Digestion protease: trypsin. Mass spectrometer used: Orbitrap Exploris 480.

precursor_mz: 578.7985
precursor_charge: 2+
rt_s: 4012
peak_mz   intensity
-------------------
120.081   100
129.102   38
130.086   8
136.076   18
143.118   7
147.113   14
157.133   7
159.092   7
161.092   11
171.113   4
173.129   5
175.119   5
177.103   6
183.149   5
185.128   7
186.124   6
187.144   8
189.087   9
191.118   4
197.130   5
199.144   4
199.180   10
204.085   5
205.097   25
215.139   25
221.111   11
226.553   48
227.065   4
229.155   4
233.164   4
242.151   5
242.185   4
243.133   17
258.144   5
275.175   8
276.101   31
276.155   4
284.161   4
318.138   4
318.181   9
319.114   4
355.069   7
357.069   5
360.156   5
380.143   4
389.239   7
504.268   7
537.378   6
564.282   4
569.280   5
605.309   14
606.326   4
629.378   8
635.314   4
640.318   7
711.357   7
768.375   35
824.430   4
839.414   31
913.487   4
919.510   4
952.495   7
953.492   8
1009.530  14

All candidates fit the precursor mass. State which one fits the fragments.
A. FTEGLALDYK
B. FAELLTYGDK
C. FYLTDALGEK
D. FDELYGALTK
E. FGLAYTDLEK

The answer is E. The matched b and y ions number 2 for A, 2 for B, 4 for C, 2 for D and 11 for E.

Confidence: 99%
Fragment assignments:
147.113: y1
276.155: y2
389.239: y3
504.268: y4
605.309: y5
768.375: y6
839.414: y7
952.495: y8
1009.530: y9
205.097: b2
318.181: b3
129.102: y1-H2O
130.086: y1-NH3
258.144: y2-H2O
635.314: b6-H2O
177.103: a2
143.118: internal-GL-CO
157.133: internal-LA-CO
171.113: internal-GL
185.128: internal-LA
215.139: internal-LE-CO
242.151: internal-GLA
243.133: internal-LE
380.143: internal-YTD
120.081: imm. F
136.076: imm. Y
953.492: y8 13C